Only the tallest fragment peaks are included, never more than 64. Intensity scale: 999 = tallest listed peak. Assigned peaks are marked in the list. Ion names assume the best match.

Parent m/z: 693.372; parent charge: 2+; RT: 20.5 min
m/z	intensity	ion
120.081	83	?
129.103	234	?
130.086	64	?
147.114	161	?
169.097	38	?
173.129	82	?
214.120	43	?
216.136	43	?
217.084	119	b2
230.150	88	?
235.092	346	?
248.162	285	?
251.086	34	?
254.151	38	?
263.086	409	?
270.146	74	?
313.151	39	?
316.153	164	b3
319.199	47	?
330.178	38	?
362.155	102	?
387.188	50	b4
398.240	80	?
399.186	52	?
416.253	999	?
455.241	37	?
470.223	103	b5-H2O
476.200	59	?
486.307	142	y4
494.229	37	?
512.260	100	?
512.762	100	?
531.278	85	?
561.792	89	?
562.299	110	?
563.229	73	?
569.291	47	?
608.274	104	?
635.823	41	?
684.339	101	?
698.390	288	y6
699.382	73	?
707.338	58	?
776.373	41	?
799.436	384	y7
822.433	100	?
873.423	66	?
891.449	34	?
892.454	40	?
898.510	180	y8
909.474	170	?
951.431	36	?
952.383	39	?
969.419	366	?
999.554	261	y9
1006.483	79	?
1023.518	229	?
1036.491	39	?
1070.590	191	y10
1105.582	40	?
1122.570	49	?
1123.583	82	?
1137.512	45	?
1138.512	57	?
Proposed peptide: TDVATVTPDTPLR 0.99
Mods: none
Molecular formula: C59H100N16O22
Share of listed intensity explained: 24%
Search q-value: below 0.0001
Protein: CBS domain-containing protein (C3Y92_00650, A0A4P6HH76)
Position in protein: 72-84
Precursor neutral mass: 1384.729 Da

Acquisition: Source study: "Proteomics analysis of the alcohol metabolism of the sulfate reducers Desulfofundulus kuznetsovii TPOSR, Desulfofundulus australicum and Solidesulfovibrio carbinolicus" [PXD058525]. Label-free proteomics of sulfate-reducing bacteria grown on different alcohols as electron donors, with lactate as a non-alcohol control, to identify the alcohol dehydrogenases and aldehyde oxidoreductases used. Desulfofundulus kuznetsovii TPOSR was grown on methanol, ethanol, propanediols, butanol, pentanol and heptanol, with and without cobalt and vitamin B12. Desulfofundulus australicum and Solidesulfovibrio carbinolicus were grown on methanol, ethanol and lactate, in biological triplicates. Sample conditions: material: cells; genotype: wild type; treatment: electron donor: ethanol; dose: 20 mM; medium: sulfate basal medium with cobalt and vitamin B12; time: mid-exponential phase. Protease used: trypsin. Precursors were fragmented using HCD; instrument: Orbitrap Exploris 480.